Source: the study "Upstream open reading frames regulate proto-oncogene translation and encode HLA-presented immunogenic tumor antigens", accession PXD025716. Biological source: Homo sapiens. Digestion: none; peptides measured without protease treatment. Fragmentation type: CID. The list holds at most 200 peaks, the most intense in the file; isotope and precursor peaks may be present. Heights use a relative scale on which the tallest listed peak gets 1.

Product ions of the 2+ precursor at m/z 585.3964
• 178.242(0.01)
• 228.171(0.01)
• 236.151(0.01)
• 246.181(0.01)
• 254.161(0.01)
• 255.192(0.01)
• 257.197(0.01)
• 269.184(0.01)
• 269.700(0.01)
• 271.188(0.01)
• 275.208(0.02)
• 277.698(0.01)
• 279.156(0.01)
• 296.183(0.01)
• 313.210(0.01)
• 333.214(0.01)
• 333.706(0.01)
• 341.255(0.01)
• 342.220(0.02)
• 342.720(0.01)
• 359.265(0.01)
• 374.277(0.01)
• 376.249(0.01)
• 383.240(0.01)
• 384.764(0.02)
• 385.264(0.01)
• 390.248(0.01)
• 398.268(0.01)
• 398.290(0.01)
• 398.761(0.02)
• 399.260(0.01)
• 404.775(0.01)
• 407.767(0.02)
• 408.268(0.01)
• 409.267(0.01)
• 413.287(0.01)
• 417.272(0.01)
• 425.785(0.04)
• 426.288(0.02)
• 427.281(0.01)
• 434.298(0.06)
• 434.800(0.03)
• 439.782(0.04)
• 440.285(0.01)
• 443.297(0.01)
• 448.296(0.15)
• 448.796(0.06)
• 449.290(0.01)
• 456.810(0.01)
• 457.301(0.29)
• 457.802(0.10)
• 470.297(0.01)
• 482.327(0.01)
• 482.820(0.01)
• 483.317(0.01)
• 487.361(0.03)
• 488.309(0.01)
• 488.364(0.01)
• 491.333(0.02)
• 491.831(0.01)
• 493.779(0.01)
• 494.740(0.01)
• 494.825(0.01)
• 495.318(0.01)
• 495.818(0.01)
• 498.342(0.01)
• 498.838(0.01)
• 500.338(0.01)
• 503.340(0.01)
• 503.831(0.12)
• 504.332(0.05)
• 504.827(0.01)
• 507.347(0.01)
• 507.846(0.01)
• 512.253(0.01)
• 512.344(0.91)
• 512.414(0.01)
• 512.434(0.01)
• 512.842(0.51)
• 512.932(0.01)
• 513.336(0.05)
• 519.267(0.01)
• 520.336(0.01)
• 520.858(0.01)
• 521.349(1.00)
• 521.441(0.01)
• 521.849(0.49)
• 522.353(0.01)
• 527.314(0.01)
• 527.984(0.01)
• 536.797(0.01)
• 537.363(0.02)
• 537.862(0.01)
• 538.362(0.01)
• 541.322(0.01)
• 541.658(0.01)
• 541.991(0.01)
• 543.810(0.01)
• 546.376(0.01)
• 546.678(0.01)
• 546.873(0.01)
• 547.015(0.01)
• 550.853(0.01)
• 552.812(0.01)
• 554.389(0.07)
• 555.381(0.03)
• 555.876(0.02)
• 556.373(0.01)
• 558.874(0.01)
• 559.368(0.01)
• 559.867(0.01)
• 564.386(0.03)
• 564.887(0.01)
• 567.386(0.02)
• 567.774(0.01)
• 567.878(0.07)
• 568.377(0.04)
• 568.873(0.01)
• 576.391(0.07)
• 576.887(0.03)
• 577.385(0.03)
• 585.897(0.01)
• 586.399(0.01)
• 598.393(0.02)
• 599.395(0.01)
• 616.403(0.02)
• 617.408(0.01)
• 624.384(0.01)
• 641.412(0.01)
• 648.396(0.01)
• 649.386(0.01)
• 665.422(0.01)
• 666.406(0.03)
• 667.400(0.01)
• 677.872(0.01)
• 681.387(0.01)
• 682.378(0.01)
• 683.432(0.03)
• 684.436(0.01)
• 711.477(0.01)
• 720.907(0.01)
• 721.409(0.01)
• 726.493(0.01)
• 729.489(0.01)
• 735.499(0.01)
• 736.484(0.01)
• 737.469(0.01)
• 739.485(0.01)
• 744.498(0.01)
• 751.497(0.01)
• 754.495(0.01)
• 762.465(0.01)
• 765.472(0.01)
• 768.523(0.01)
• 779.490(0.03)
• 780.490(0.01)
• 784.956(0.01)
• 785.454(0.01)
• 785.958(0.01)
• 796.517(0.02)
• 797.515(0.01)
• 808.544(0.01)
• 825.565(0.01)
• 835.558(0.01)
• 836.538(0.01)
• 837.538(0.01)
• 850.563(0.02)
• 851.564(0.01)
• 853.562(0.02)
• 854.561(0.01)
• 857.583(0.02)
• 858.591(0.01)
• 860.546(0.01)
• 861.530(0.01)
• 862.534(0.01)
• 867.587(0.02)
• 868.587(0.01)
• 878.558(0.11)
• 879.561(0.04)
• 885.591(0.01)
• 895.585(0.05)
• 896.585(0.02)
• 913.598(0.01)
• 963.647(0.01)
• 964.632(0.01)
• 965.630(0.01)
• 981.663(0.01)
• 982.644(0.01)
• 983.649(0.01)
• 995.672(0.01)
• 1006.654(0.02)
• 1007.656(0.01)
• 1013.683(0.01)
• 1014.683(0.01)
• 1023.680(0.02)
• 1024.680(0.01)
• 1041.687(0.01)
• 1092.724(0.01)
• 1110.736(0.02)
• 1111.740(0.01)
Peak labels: b8++ at 512.344; b8++ isotope at 512.842; b7++ at 448.296; b8-NH3++ at 503.831; b7-NH3 at 878.558; b4 at 554.389; p-H2O++ at 576.391; b7++ isotope at 448.796; b8-NH3++ isotope at 504.332; b7 at 895.585; b7-NH3 isotope at 879.561; b7-NH3++ at 439.782; y4 at 487.361; b6-NH3 at 779.490; p-H2O++ isotope at 576.887; b5 at 683.432; b5-NH3 at 666.406; p-H2O++ 2nd isotope at 577.385; b6++ at 398.761; b8-NH3 at 1006.654; b6 at 796.517; b7 isotope at 896.585; b4-NH3 at 537.363; y5 at 616.403; a7 at 867.587; y7 at 857.583; y5-H2O at 598.393; y2 at 275.208; b5++ at 342.220; b8 at 1023.680; b8-H2O++ at 503.340; b4++ at 277.698; b7-NH3++ isotope at 440.285; VK internal at 228.171; y2-H2O at 257.197; KEIV internal at 470.297; b2-NH3 at 296.183; b8 isotope at 1024.680; y8++ at 507.347; b5 isotope at 684.436; y6 at 744.498; b2 at 313.210; b5-H2O++ at 333.214; b8-NH3 isotope at 1007.656; a7 isotope at 868.587; y3 at 374.277; y8 at 1013.683; b6-NH3 isotope at 780.490; b6++ isotope at 399.260; b6-NH3++ at 390.248; y4 isotope at 488.364; b6 isotope at 797.515; y8 isotope at 1014.683; y7 isotope at 858.591; b4-NH3 isotope at 538.362; y8++ isotope at 507.846; b5++ isotope at 342.720; b3-NH3 at 409.267; y5 isotope at 617.408; RIK internal at 398.290; y8-H2O++ at 498.342; y6-H2O at 726.493; y5-H2O isotope at 599.395; y8-H2O at 995.672; b5-NH3++ at 333.706; b5-H2O at 665.422; a6 at 768.523; b4-NH3++ at 269.184; IVK internal at 341.255
Likeliest peptide: RRIKEIVKK [confident]
Calculated mass: 1168.7768 Da
Error: +1.2 ppm
Bond coverage: 8 of 8
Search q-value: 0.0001
Neutral mass: 1168.778 Da